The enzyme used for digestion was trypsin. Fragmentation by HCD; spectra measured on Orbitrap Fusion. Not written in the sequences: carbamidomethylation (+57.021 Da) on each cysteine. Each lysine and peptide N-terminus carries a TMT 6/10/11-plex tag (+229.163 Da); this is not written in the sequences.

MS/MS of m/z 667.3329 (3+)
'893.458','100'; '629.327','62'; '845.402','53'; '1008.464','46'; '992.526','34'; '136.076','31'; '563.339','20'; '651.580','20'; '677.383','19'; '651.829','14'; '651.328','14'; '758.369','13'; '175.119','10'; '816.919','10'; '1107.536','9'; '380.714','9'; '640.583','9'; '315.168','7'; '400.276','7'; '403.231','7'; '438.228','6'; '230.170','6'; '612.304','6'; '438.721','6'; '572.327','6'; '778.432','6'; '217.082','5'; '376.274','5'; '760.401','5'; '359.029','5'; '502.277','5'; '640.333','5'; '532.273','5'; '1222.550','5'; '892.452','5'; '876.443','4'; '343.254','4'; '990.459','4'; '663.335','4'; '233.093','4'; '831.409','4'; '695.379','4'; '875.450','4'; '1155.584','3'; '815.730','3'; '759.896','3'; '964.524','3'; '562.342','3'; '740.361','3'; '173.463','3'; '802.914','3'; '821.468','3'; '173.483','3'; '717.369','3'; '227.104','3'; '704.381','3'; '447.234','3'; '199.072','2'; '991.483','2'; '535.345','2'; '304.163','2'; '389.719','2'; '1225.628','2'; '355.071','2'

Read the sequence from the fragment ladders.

Given a precursor m/z of 667.3329 and a charge of 3+, the neutral mass equals 1998.977 Da.

y series, read from the C-terminus, beginning at water plus a proton (19.018):
y1 175.119: +156.101 = R
y2 304.163: +129.044 = E
y3 403.231: +99.068 = V
y4 532.273: +129.042 = E
y5 629.327: +97.054 = P
y6 758.369: +129.042 = E
y7 845.402: +87.033 = S
y8 1008.464: +163.062 = Y
y9 1107.536: +99.072 = V
y10 1222.550: +115.014 = D
Interval from the last y ion to the full peptide (MH+): 777.43 = an open gap

b-ion series, N-terminus onward, starting at 1.007 (a proton):
b1 343.254: +342.247 = L/I with the terminal +229.16
b2 400.276: +57.022 = G
b3 563.339: +163.063 = Y
b4 677.383: +114.044 = N
b5 778.432: +101.049 = T
b6 893.458: +115.026 = D
b7 992.526: +99.068 = V
b8 1155.584: +163.058 = Y

Matched peptide: IGYNTDVYSEPEVER. Calculated mass: 1998.974 Da. Telling L from I takes more than these masses.

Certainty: 99%
Matched peaks: y1+ = 175.119 | y2+ = 304.163 | y3+ = 403.231 | y4+ = 532.273 | y5+ = 629.327 | y5++ = 315.168 | y6+ = 758.369 | y7+ = 845.402 | y8+ = 1008.464 | y9+ = 1107.536 | y10+ = 1222.550 | b1+ = 343.254 | b2+ = 400.276 | b3+ = 563.339 | b4+ = 677.383 | b5+ = 778.432 | b6+ = 893.458 | b7+ = 992.526 | b8+ = 1155.584 | y5-NH3+ = 612.304 | y6-H2O+ = 740.361 | y8-H2O+ = 990.459 | b6-H2O+ = 875.450 | a3+ = 535.345 | int(TD-H2O) = 199.072 | int(TD) = 217.082 | int(EP) = 227.104 | immonium Y = 136.076 | cleaved tag = 230.170